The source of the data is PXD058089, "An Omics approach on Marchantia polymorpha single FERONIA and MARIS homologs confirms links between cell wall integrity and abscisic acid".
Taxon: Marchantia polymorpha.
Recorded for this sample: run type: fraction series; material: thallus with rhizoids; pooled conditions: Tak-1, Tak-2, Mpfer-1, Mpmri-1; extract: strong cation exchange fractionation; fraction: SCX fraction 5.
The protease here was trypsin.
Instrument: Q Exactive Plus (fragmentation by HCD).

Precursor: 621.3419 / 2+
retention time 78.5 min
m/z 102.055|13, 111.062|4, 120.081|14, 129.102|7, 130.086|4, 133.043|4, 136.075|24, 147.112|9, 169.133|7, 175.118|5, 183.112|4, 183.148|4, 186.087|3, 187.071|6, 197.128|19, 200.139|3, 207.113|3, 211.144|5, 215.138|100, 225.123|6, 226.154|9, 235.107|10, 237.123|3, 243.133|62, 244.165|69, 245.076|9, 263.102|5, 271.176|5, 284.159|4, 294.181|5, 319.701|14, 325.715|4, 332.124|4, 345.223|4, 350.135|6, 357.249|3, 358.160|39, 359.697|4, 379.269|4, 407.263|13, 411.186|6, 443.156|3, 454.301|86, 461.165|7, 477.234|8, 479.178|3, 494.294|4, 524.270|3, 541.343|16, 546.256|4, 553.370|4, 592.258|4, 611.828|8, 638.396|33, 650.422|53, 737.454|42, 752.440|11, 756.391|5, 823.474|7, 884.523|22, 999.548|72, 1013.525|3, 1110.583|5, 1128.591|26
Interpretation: IEDFSPVPLPK [0.99]
Modified residues: none
Elemental formula: C59H92N12O17
Cleavages seen: 10 of 10
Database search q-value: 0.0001
Marked peaks:
m/z 102.055|13 imm E, 111.062|4 ?, 120.081|14 imm F, 129.102|7 y1-H2O, 130.086|4 y1-NH3, 133.043|4 ?, 136.075|24 ?, 147.112|9 y1, 169.133|7 internal-PV-CO, 175.118|5 ?, 183.112|4 ?, 183.148|4 internal-PL-CO, 186.087|3 ?, 187.071|6 ?, 197.128|19 internal-PV, 200.139|3 ?, 207.113|3 internal-FS-CO, 211.144|5 internal-PL, 215.138|100 a2, 225.123|6 b2-H2O, 226.154|9 y2-H2O, 235.107|10 internal-FS, 237.123|3 ?, 243.133|62 b2, 244.165|69 y2, 245.076|9 internal-ED, 263.102|5 internal-DF, 271.176|5 ?, 284.159|4 internal-SPV, 294.181|5 internal-PVP, 319.701|14 ?, 325.715|4 y6 2+, 332.124|4 internal-DFS-H2O, 345.223|4 ?, 350.135|6 internal-DFS, 357.249|3 y3, 358.160|39 b3, 359.697|4 ?, 379.269|4 ?, 407.263|13 internal-PVPL, 411.186|6 ?, 443.156|3 ?, 454.301|86 y4, 461.165|7 ?, 477.234|8 ?, 479.178|3 internal-EDFS, 494.294|4 ?, 524.270|3 ?, 541.343|16 ?, 546.256|4 ?, 553.370|4 y5, 592.258|4 b5, 611.828|8 ?, 638.396|33 ?, 650.422|53 y6, 737.454|42 y7, 752.440|11 ?, 756.391|5 ?, 823.474|7 ?, 884.523|22 y8, 999.548|72 y9, 1013.525|3 ?, 1110.583|5 y10-H2O, 1128.591|26 y10